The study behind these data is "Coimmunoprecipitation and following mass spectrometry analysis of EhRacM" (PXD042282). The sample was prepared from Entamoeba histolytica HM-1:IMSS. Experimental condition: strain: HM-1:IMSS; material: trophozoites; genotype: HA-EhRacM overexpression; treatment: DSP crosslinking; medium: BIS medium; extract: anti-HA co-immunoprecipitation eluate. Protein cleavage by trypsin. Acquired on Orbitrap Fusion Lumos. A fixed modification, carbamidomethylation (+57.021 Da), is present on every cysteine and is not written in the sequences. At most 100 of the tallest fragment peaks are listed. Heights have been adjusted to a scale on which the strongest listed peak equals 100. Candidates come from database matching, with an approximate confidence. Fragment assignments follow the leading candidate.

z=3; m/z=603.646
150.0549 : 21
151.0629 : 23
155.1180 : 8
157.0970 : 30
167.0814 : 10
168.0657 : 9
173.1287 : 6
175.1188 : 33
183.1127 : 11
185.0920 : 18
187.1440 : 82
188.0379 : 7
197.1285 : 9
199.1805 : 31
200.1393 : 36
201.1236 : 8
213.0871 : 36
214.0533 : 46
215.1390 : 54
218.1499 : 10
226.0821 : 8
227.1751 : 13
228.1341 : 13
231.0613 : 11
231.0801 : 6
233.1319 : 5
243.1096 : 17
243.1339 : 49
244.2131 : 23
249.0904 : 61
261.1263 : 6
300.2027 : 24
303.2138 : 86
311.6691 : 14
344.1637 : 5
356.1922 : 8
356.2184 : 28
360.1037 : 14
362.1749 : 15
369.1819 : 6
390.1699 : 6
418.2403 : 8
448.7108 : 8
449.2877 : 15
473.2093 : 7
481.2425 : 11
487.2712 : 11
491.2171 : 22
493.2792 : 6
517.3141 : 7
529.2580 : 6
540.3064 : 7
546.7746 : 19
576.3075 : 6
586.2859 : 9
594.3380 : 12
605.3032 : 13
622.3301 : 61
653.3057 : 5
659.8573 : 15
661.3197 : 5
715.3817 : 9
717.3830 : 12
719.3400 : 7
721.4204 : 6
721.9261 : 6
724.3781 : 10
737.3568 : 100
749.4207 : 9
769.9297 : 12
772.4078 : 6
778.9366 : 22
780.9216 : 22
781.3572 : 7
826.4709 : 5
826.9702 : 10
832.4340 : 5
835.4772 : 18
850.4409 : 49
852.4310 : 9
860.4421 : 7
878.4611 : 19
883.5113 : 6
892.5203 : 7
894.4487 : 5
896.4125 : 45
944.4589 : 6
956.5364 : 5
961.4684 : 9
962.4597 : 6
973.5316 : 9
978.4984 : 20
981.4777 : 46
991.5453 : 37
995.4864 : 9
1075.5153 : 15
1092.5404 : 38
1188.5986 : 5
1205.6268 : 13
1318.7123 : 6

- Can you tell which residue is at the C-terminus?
  Arginine, i.e. R.

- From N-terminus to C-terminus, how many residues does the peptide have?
  The peptide is 15 residues long.

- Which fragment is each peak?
  175.1188: y1 +R
303.2138: y2 +K
418.2403: y3 +D
622.3301: y5 +GF
311.6691: y5^2+
737.3568: y6 +D
369.1819: y6^2+
850.4409: y7 +L
978.4984: y8 +Q
1092.5404: y9 +N
546.7746: y9^2+
1205.6268: y10 +I
1318.7123: y11 +L
659.8573: y11^2+
724.3781: y12^2+ +E
780.9216: y13^2+ +L
249.0904: b2 +TM[Oxidation]
362.1749: b3 +L
491.2171: b4 +E
717.3830: b6 +LI
605.3032: y5-NH3
719.3400: y6-H2O
832.4340: y7-H2O
961.4684: y8-NH3
481.2425: y8-NH3^2+
1075.5153: y9-NH3
1188.5986: y10-NH3
715.3817: y12-H2O^2+
772.4078: y13-NH3^2+
185.0920: b2-CH4SO
231.0801: b2-H2O
344.1637: b3-H2O
473.2093: b4-H2O
540.3064: b5-CH4SO
586.2859: b5-H2O
356.1922: int(INQ)
356.2184: int(LEL)
390.1699: int(M[Oxidation]LE)

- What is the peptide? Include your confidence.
  TM[Oxidation]LELINQLDGFDKR
Confidence: 0.99

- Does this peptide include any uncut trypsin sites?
  missed=1; after K14.

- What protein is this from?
  26s protease regulatory subunit (EHI_052050, C4M846), residues 282 to 296; number of other genes with the same peptide: 1.

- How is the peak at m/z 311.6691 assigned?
  What appears at m/z 311.6691 is y5^2+, namely the last 5 residues (GFDKR), charge 2+.

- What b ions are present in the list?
  b2, b3, b4 and b6.